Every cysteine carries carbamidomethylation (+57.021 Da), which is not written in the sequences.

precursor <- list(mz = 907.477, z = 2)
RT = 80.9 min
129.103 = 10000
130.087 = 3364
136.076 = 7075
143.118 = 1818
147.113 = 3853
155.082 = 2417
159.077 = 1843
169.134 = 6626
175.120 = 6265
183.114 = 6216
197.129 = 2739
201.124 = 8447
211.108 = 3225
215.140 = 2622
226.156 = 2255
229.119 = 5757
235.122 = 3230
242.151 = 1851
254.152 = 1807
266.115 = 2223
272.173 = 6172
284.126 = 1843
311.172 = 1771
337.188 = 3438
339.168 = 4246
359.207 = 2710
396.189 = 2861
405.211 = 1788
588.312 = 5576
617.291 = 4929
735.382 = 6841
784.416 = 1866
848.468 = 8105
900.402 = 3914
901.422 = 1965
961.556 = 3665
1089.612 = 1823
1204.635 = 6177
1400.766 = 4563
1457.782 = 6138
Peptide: EVQGPVS(fo)QILFTQSPR - 0.90
Mods: formylation on S7
Elemental formula: C80H128N22O26
Share of listed intensity explained: 61%
Measured neutral mass: 1812.939 Da
Order not shown by the fragments: E1-V2, P5-V6, T12-Q13
Fragment annotation: internal GP at 155.082, internal PV-CO at 169.134, y1 at 175.120, internal PV at 197.129, a2 at 201.124, b2-H2O at 211.108, b2 at 229.119, internal QI at 242.151, internal GPV at 254.152, y2 at 272.173, b3-H2O at 339.168, y3 at 359.207, b4-H2O at 396.189, y5 at 588.312, y6 at 735.382, y14-H2O++ at 784.416, y7 at 848.468, y8 at 961.556, y9 at 1089.612, y10 at 1204.635, y12 at 1400.766, y13 at 1457.782

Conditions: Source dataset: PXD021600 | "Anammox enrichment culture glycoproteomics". The study's record names Candidatus Kuenenia stuttgartensis and Candidatus Brocadia sapporoensis. Experimental condition: material: enrichment culture biomass. Proteins were digested with trypsin. MS instrument: Q Exactive | fragmentation: HCD.